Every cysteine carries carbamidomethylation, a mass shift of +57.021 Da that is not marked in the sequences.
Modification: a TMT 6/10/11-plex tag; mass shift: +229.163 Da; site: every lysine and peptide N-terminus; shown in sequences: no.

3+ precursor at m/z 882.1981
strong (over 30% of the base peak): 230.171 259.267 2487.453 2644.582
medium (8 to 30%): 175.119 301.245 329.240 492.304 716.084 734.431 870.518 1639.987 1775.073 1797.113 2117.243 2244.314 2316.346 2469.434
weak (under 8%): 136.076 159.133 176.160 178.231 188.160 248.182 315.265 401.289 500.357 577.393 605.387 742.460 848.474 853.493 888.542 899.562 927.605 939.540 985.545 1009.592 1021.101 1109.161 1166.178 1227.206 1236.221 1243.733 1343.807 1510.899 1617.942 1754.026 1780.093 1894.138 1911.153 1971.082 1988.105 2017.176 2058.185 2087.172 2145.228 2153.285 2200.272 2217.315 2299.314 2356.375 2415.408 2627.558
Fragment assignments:
* 175.12 = y1
* 401.29 = y3
* 500.36 = y4
* 742.46 = y6
* 870.52 = y7
* 985.55 = y8
* 1797.11 = y11
* 1911.15 = y12
* 2153.29 = y14
* 2316.35 = y15
* 329.24 = b1
* 492.30 = b2
* 605.39 = b3
* 734.43 = b4
* 848.47 = b5
* 1775.07 = b9
* 2017.18 = b11
* 2145.23 = b12
* 2244.31 = b13
* 853.49 = y7-17
* 1780.09 = y11-17
* 1894.14 = y12-17
* 2299.31 = y15-17
* 301.25 = a1
* 577.39 = a3
* 2117.24 = a12
* 2644.58 = parent
* 927.61 = internal PKKD
* 136.08 = immonium Y
* 230.17 = whole tag
Candidate sequences:
1. VYLENPKKDQNQVILR (very high)
Modifications: only the fixed ones; Backbone bonds with an ion: 12 of 15; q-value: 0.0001; From protein: Sporulation protein YdcC (ydcC, P96619); Organism: Bacillus subtilis; Neutral mass: 2643.572 Da

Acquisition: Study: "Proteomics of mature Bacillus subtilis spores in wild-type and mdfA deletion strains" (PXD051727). Organism(s): Bacillus subtilis PY79. Conditions of this sample: strain: PY79; material: mature spores; extract: high pH reversed-phase peptide fraction; fraction: 6. Protease: trypsin. The instrument in this experiment was Orbitrap Fusion.